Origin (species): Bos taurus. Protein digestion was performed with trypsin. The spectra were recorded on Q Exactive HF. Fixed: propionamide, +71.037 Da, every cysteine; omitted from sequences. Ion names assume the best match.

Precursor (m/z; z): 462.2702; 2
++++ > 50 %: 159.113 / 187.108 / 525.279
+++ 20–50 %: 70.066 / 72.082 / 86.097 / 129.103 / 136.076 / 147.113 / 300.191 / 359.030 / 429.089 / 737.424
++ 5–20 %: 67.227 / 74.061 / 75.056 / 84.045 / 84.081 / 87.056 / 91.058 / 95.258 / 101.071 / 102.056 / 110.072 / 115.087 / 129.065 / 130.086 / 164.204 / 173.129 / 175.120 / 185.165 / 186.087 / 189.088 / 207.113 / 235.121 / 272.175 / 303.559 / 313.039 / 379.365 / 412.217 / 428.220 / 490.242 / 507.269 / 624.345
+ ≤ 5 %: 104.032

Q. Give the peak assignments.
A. y1 147.113; y4 428.220; y5 525.279; y6 624.345; y7 737.424; b2 187.108; b3 300.191; y1-18 129.103; y1-17 130.086; y5-18 507.269; a2 159.113; imm(P) 70.066; imm(V) 72.082; imm(K-17) 84.081; imm(L/I) 86.097; imm(H) 110.072

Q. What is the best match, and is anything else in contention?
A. SVLVPHGSK - 0.99

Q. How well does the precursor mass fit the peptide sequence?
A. The calculated value is m/z 462.2691, and the resulting error is +2.4 ppm.

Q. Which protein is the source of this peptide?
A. 1,4-alpha-glucan-branching enzyme (GBE1, A0A3Q1MPG8), residues 136 to 144; number of other genes with the same peptide: 1.